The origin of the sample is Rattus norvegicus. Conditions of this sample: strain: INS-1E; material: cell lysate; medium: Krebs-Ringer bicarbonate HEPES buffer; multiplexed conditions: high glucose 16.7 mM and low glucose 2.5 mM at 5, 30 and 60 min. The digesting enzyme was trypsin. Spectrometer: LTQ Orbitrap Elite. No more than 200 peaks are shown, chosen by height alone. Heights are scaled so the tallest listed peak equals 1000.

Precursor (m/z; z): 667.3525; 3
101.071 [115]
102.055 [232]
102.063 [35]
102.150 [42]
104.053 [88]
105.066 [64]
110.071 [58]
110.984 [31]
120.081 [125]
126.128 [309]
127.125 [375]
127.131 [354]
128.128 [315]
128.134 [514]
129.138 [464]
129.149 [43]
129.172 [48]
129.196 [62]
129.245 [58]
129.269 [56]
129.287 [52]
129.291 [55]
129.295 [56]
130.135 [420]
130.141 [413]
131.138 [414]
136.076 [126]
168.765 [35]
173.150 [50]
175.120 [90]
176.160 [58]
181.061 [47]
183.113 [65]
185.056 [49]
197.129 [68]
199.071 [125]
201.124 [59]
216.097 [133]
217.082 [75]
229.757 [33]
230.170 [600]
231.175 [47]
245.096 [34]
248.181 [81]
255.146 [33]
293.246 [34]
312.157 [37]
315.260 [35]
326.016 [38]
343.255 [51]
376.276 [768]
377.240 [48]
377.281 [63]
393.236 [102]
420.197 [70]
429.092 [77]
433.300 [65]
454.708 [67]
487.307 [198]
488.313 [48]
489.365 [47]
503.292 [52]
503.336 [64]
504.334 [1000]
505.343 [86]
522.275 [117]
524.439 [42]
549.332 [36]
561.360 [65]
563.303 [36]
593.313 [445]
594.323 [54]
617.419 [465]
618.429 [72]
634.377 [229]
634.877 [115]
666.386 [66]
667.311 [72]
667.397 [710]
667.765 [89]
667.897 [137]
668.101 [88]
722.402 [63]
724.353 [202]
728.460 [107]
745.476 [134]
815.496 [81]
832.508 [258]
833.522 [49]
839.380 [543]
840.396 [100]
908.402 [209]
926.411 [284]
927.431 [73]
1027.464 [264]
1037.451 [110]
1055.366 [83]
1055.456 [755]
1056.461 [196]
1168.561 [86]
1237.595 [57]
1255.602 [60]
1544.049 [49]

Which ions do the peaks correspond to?
- 376.276: y(1)+
- 504.334: y(2)+
- 617.419: y(3)+
- 745.476: y(4)+
- 832.508: y(5)+
- 393.236: b(1)+
- 522.275: b(2)+
- 593.313: b(3)+
- 724.353: b(4)+
- 839.380: b(5)+
- 926.411: b(6)+
- 1055.456: b(7)+
- 487.307: y(2)-NH3+
- 908.402: b(6)-H2O+
- 1037.451: b(7)-H2O+
- 1027.464: a(7)+
- 183.113: internal IS-H2O
- 199.071: internal SE-H2O
- 201.124: internal IS
- 216.097: internal SQ
- 217.082: internal SE
- 101.071: Q immonium
- 102.055: E immonium
- 104.053: M immonium
- 136.076: Y immonium
- 230.170: whole tag
- 126.128: tag reporter
- 127.125: tag reporter
- 127.131: tag reporter
- 128.128: tag reporter
- 128.134: tag reporter
- 129.138: tag reporter
- 130.135: tag reporter
- 130.141: tag reporter
- 131.138: tag reporter
- 231.175: whole tag 13C
- 377.281: y(1)+ 13C
- 488.313: y(2)-NH3+ 13C
- 1056.461: b(7)+ 13C

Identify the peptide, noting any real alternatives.
[TMT6plex]-YEAMDSEISQLQK[TMT6plex], probability 0.99

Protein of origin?
RCG28487 (Gbp7, A6HW64), residues 568 to 580.

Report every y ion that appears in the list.
y1, y2, y3, y4 and y5.

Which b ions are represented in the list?
b1, b2, b3, b4, b5, b6 and b7.